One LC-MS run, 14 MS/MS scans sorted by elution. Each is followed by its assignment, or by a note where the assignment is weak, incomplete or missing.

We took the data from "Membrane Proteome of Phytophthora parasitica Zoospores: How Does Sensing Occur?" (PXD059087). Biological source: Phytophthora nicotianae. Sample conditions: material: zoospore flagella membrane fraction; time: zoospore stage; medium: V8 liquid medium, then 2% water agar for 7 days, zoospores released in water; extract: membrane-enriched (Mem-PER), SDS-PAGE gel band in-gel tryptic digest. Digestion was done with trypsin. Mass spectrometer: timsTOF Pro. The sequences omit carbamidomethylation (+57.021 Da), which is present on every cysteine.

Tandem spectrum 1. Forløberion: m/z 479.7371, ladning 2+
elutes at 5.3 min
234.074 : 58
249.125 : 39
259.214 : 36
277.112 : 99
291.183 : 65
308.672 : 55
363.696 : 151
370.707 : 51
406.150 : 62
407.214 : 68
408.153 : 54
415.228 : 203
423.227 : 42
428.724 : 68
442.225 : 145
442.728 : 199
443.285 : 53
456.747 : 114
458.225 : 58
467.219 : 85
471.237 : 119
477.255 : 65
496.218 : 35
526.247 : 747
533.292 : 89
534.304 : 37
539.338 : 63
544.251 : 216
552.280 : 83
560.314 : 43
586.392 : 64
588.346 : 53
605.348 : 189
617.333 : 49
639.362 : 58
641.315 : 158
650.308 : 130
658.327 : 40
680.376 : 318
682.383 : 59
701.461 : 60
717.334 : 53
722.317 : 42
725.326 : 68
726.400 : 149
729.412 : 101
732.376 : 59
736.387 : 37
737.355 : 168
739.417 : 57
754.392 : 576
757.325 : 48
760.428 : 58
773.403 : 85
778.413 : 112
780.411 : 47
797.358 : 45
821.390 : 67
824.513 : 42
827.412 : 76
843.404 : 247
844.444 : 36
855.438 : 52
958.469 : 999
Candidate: DYKHPLEG
ID confidence: firm
Modified residues: none | Chemical formula: C43H63N11O14 | Precursor error: +4.2 ppm | Share of listed intensity explained: 47% | Precursor neutral mass: 957.460 Da | Order taken from the database: D1-Y2
Fragment annotation: 442.225 is b7++ | 526.247 is b4-H2O | 544.251 is b4 | 552.280 is y5 | 641.315 is b5 | 680.376 is y6 | 726.400 is a6 | 736.387 is b6-H2O | 737.355 is b6-NH3 | 754.392 is b6 | 958.469 is p

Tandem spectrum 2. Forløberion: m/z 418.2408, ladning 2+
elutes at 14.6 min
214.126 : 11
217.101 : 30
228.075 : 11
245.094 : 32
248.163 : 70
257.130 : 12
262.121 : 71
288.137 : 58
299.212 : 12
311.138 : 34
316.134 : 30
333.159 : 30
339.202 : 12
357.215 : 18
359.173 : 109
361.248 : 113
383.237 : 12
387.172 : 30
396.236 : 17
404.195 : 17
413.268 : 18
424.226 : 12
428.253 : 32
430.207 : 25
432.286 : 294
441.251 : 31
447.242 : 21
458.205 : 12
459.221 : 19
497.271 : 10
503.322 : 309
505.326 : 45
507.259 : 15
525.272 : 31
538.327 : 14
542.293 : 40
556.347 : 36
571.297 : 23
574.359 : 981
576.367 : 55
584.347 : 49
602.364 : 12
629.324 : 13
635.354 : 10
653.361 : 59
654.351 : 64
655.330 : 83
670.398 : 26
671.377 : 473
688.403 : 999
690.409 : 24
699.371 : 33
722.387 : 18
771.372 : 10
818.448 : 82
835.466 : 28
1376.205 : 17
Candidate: FNAAALTK
ID confidence: firm
Modified residues: none | Chemical formula: C38H62N10O11 | Precursor error: +8.5 ppm | Share of listed intensity explained: 75% | Precursor neutral mass: 834.467 Da | Order taken from the database: T7-K8
Fragment annotation: 245.094 is b2-NH3 | 248.163 is y2 | 262.121 is b2 | 316.134 is b3-NH3 | 333.159 is b3 | 357.215 is internal AALT | 361.248 is y3 | 387.172 is b4-NH3 | 404.195 is b4 | 432.286 is y4 | 458.205 is b5-NH3 | 503.322 is y5 | 556.347 is y6-H2O | 571.297 is b6-NH3 | 574.359 is y6 | 670.398 is y7-H2O | 671.377 is y7-NH3 | 688.403 is y7

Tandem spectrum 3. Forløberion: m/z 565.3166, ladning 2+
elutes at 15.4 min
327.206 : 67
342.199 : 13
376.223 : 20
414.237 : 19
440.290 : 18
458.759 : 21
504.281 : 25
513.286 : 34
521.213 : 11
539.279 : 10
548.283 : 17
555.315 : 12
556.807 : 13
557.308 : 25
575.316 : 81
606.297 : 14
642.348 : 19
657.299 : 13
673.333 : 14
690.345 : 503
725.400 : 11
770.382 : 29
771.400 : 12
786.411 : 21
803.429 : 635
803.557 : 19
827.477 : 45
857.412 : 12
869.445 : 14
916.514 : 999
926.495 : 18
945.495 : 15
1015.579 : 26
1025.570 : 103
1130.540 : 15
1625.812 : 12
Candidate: NVLIDAQTGAK
ID confidence: firm
Modified residues: none | Chemical formula: C48H84N14O17 | Precursor error: +4.2 ppm | Share of listed intensity explained: 84% | Precursor neutral mass: 1128.619 Da | Order taken from the database: T8-K11
Fragment annotation: 327.206 is b3 | 376.223 is y4 | 440.290 is b4 | 458.759 is y9++ | 504.281 is y5 | 555.315 is b5 | 556.807 is p-NH3++ | 557.308 is y6-H2O | 575.316 is y6 | 690.345 is y7 | 786.411 is y8-NH3 | 803.429 is y8 | 916.514 is y9 | 1015.579 is y10

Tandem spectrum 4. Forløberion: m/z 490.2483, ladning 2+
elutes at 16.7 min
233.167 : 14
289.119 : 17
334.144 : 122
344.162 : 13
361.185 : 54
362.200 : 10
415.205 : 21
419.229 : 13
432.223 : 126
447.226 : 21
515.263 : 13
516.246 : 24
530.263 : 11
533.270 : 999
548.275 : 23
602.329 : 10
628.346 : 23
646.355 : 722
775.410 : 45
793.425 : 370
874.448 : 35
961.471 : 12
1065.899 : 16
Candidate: DAFITAGER
ID confidence: firm
Modified residues: none | Chemical formula: C42H66N12O15 | Precursor error: +5.1 ppm | Share of listed intensity explained: 95% | Precursor neutral mass: 978.482 Da | Order taken from the database: D1-A2, G7-R9
Fragment annotation: 334.144 is b3 | 344.162 is y3-NH3 | 361.185 is y3 | 419.229 is a4 | 432.223 is y4 | 447.226 is b4 | 515.263 is y5-H2O | 516.246 is y5-NH3 | 530.263 is b5-H2O | 533.270 is y5 | 548.275 is b5 | 628.346 is y6-H2O | 646.355 is y6 | 775.410 is y7-H2O | 793.425 is y7

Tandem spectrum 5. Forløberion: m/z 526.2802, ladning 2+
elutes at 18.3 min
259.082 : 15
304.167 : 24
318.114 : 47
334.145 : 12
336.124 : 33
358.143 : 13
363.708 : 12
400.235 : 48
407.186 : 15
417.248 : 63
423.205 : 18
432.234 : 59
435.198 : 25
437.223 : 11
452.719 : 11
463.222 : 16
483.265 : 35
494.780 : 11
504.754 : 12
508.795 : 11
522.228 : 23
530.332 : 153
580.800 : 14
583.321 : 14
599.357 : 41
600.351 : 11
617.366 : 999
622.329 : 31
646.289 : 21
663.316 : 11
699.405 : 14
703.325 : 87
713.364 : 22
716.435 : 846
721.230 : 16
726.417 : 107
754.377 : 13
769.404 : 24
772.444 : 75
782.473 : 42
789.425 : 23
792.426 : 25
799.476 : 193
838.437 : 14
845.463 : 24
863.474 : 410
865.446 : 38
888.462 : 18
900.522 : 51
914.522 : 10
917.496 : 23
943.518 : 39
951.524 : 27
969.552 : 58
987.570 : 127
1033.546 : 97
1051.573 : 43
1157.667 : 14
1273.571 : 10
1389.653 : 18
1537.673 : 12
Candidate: STM(ox)VSLLER
ID confidence: firm
Modified residues: oxidation on M3 | Chemical formula: C43H78N12O16S | Precursor error: +7.5 ppm | Share of listed intensity explained: 70% | Precursor neutral mass: 1050.546 Da | Order taken from the database: S1-T2, E8-R9
Fragment annotation: 304.167 is y2 | 318.114 is b3-H2O | 334.145 is internal M(ox)VS | 336.124 is b3 | 417.248 is y3 | 432.234 is y7++ | 435.198 is b4 | 522.228 is b5 | 530.332 is y4 | 599.357 is y5-H2O | 617.366 is y5 | 699.405 is y6-NH3 | 716.435 is y6 | 799.476 is y7-CH4SO | 845.463 is y7-H2O | 863.474 is y7 | 900.522 is y8-CH4SO

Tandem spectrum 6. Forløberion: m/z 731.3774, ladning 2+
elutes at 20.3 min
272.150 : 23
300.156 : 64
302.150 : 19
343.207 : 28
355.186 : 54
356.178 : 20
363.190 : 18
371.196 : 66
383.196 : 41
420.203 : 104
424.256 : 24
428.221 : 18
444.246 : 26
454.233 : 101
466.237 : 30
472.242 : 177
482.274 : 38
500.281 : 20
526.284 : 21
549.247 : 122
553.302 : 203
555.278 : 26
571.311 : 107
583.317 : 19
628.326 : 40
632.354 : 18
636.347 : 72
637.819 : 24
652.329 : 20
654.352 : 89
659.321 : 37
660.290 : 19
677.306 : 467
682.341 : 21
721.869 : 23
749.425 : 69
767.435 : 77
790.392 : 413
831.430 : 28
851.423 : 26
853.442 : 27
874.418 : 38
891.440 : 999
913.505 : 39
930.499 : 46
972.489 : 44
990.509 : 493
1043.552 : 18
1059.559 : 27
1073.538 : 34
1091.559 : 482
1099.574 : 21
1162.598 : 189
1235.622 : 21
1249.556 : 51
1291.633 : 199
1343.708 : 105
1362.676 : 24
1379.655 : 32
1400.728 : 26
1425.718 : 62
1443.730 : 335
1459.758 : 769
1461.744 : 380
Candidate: VAEATVTIQEGMGR
ID confidence: firm
Modified residues: none | Chemical formula: C60H104N18O22S | Precursor error: +7.5 ppm | Share of listed intensity explained: 68% | Precursor neutral mass: 1460.740 Da | Order taken from the database: M12-R14
Fragment annotation: 300.156 is b3 | 371.196 is b4 | 420.203 is y4 | 444.246 is a5 | 454.233 is b5-H2O | 472.242 is b5 | 549.247 is y5 | 553.302 is b6-H2O | 571.311 is b6 | 654.352 is b7-H2O | 677.306 is y6 | 767.435 is b8-H2O | 790.392 is y7 | 874.418 is y8-NH3 | 891.440 is y8 | 913.505 is b9 | 972.489 is y9-H2O | 990.509 is y9 | 1073.538 is y10-H2O | 1091.559 is y10 | 1099.574 is b11 | 1162.598 is y11 | 1291.633 is y12 | 1362.676 is y13 | 1461.744 is p

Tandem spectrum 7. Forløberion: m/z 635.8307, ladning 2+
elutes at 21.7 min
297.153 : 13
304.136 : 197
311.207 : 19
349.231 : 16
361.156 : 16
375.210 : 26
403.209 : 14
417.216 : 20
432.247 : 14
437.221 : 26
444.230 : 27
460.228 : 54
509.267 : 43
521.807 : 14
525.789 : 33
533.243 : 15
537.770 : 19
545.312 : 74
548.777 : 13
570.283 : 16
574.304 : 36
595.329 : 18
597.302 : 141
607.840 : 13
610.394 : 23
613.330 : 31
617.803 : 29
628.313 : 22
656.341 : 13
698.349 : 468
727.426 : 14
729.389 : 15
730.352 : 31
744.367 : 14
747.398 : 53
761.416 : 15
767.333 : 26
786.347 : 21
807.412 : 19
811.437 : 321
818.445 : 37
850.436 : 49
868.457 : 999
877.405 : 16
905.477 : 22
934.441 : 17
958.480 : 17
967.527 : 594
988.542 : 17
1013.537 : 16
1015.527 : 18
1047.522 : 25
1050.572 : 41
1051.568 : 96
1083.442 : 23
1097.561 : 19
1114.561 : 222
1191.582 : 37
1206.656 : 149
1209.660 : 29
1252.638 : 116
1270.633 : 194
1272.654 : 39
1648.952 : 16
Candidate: GVM(ox)VGLTSYATR
ID confidence: firm
Modified residues: oxidation on M3 | Chemical formula: C54H91N15O18S | Precursor error: +6.4 ppm | Share of listed intensity explained: 65% | Precursor neutral mass: 1269.647 Da | Order taken from the database: G1-V2, S8-R12
Fragment annotation: 304.136 is b3 | 375.210 is a4 | 403.209 is b4 | 417.216 is internal M(ox)VGL | 460.228 is b5 | 548.777 is y10-H2O++ | 597.302 is y5 | 656.341 is b7-H2O | 698.349 is y6 | 811.437 is y7 | 850.436 is y8-H2O | 868.457 is y8 | 967.527 is y9 | 1114.561 is y10

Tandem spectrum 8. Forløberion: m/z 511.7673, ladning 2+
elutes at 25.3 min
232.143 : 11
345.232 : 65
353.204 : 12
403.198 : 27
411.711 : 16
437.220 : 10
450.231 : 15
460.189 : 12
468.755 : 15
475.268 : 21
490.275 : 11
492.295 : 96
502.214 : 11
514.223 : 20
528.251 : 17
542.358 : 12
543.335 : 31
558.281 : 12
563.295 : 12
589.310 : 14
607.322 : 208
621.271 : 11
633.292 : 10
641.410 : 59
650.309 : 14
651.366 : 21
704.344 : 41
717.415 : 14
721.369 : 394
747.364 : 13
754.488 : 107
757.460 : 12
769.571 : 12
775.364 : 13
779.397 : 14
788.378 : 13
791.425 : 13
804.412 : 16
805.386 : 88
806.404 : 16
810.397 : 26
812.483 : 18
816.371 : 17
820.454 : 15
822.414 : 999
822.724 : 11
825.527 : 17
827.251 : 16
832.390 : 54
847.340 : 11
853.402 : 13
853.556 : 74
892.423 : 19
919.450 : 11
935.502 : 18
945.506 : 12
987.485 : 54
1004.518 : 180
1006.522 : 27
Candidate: SLTNDFLGR
ID confidence: firm
Modified residues: none | Chemical formula: C44H71N13O15 | Precursor error: +0.8 ppm | Share of listed intensity explained: 63% | Precursor neutral mass: 1021.520 Da | Order taken from the database: F6-L7, G8-R9
Fragment annotation: 232.143 is y2 | 403.198 is y7-NH3++ | 411.711 is y7++ | 475.268 is y4-NH3 | 492.295 is y4 | 514.223 is b5-NH3 | 589.310 is y5-H2O | 607.322 is y5 | 704.344 is y6-NH3 | 721.369 is y6 | 804.412 is y7-H2O | 805.386 is y7-NH3 | 822.414 is y7 | 935.502 is y8

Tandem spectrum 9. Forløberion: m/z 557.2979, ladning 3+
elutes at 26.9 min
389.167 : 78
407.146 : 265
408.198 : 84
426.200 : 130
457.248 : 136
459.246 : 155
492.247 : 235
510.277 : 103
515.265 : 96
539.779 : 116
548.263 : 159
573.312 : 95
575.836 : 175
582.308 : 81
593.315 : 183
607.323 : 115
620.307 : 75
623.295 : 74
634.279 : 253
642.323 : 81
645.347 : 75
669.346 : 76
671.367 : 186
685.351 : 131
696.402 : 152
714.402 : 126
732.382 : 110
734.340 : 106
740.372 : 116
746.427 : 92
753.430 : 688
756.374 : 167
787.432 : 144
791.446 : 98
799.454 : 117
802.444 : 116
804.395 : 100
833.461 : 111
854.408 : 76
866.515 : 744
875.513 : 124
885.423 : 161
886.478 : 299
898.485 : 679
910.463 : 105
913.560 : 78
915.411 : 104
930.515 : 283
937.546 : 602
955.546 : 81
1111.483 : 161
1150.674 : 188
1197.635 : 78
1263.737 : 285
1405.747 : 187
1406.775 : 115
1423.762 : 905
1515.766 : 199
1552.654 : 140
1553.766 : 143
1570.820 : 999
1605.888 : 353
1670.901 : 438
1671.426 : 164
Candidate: VM(ox)CLNVAIGHVALEK
ID confidence: firm
Modified residues: oxidation on M2 | Chemical formula: C72H124N20O21S2 | Precursor error: +1.6 ppm | Share of listed intensity explained: 45% | Precursor neutral mass: 1668.872 Da | Order taken from the database: H10-K15
Fragment annotation: 407.146 is b3 | 575.836 is y11++ | 634.279 is b5 | 669.346 is b6-CH4SO | 696.402 is y6 | 753.430 is y7 | 804.395 is b7 | 866.515 is y8 | 937.546 is y9 | 1150.674 is y11 | 1263.737 is y12 | 1405.747 is y13-H2O | 1406.775 is y13-NH3 | 1423.762 is y13 | 1553.766 is y14-NH3 | 1570.820 is y14

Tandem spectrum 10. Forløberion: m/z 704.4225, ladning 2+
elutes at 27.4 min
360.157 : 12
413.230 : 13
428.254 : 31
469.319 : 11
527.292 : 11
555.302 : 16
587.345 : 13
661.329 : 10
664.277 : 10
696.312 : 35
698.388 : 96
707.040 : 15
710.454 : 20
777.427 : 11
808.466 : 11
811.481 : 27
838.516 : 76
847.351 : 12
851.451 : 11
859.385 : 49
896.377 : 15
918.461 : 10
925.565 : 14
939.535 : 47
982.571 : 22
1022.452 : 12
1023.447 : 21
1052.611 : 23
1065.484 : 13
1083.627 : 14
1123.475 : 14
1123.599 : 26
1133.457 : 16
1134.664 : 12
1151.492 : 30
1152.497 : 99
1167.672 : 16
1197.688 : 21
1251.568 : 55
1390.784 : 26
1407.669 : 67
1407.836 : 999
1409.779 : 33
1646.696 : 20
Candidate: KINLQLPTPEVR
ID confidence: good
Modified residues: none | Chemical formula: C63H110N18O18 | Precursor error: +4.2 ppm | Share of listed intensity explained: 11% | Precursor neutral mass: 1406.830 Da | Order taken from the database: K1-N3, P7-E10, V11-R12
Fragment annotation: 469.319 is b4 | 698.388 is y6 | 710.454 is b6 | 811.481 is y7 | 939.535 is y8 | 1052.611 is y9 | 1134.664 is b10

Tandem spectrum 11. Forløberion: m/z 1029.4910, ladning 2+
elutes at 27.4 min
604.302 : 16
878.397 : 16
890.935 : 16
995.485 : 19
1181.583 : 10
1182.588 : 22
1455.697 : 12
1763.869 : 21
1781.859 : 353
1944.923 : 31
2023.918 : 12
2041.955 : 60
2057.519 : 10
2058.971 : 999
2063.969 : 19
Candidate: NYPGTACISVNNYGDVVSK
ID confidence: tentative
Precursor neutral mass: 2056.967 Da
Fragment annotation: 890.935 is y17++ | 995.485 is y9 | 1181.583 is y11

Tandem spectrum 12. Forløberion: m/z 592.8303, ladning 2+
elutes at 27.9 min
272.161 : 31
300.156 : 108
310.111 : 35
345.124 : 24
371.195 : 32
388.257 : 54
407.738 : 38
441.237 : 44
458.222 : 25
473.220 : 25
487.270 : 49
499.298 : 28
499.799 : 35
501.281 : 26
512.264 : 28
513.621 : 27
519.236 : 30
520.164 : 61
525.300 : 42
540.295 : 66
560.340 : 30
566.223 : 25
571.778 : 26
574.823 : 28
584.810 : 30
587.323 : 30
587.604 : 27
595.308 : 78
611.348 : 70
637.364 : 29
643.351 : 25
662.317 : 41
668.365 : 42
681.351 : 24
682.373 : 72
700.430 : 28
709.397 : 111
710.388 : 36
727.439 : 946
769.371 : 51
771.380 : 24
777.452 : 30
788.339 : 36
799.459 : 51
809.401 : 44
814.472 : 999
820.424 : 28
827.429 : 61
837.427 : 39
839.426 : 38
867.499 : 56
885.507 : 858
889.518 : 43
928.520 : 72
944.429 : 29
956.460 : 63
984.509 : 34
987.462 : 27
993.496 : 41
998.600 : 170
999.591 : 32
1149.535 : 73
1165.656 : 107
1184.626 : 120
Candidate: DAIASPELLAGK
ID confidence: good
Modified residues: none | Chemical formula: C52H89N13O18 | Precursor error: +1.0 ppm | Share of listed intensity explained: 59% | Precursor neutral mass: 1183.646 Da | Order taken from the database: D1-A2, P6-L8, L9-K12
Fragment annotation: 272.161 is a3 | 300.156 is b3 | 371.195 is b4 | 388.257 is y4 | 407.738 is y8++ | 458.222 is b5 | 499.799 is y10++ | 727.439 is y7 | 814.472 is y8 | 867.499 is y9-H2O | 885.507 is y9 | 998.600 is y10

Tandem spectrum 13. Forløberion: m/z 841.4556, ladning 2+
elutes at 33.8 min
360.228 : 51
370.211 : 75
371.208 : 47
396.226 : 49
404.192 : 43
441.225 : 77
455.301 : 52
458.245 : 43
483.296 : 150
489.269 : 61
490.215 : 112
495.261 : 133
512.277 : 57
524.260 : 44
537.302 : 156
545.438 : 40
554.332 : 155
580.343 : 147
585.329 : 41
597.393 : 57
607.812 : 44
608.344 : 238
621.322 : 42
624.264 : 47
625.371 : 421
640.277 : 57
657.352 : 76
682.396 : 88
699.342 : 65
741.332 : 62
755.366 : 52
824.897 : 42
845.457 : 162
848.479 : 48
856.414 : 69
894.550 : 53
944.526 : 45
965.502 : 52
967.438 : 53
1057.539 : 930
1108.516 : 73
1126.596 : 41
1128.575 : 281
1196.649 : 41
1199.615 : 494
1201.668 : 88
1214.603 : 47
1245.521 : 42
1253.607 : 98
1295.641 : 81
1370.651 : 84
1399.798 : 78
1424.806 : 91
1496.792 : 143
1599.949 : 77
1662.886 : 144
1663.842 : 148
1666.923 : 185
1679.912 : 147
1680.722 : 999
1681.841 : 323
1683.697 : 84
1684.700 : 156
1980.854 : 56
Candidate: ANIALAAPDPEFSLPR
ID confidence: good
Modified residues: none | Chemical formula: C76H120N20O23 | Precursor error: +7.8 ppm | Share of listed intensity explained: 38% | Precursor neutral mass: 1680.897 Da | Order taken from the database: A1-A4, P8-D9, P10-R16
Fragment annotation: 370.211 is b4 | 455.301 is a5 | 483.296 is b5 | 537.302 is b6-NH3 | 554.332 is b6 | 608.344 is b7-NH3 | 625.371 is b7 | 845.457 is y7 | 1057.539 is y9 | 1128.575 is y10 | 1199.615 is y11

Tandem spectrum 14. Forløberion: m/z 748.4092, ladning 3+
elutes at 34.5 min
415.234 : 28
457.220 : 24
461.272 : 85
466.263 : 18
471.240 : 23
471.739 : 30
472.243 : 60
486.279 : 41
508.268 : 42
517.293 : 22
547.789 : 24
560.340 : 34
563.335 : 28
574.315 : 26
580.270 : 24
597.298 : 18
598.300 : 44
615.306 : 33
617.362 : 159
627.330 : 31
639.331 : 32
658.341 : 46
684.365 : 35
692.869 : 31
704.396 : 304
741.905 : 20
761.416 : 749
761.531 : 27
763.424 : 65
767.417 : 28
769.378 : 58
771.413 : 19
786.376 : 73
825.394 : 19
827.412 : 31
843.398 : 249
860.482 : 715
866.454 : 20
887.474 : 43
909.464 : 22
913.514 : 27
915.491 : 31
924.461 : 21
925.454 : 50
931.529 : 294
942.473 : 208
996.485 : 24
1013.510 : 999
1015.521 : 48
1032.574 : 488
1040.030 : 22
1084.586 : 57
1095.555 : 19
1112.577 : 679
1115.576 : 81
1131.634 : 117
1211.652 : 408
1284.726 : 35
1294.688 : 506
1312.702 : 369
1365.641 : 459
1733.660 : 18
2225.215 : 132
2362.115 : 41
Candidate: FPAVAGNEGVAVVTAVGSGVTNVK
ID confidence: firm
Modified residues: none | Chemical formula: C99H163N27O32 | Precursor error: +4.5 ppm | Share of listed intensity explained: 80% | Precursor neutral mass: 2242.206 Da | Order taken from the database: F1-V4, G6-E8, T21-K24
Fragment annotation: 415.234 is b4 | 461.272 is y4 | 466.263 is y10++ | 486.279 is b5 | 508.268 is y11-NH3++ | 560.340 is y5 | 617.362 is y6 | 639.331 is b7-H2O | 704.396 is y7 | 761.416 is y8 | 786.376 is b8 | 825.394 is b9-H2O | 843.398 is b9 | 860.482 is y9 | 913.514 is y10-H2O | 924.461 is b10-H2O | 925.454 is b10-NH3 | 931.529 is y10 | 942.473 is b10 | 996.485 is b11-NH3 | 1013.510 is b11 | 1032.574 is y11 | 1084.586 is a12 | 1095.555 is b12-NH3 | 1112.577 is b12 | 1131.634 is y12 | 1211.652 is b13 | 1284.726 is y14-NH3 | 1294.688 is b14-H2O | 1312.702 is b14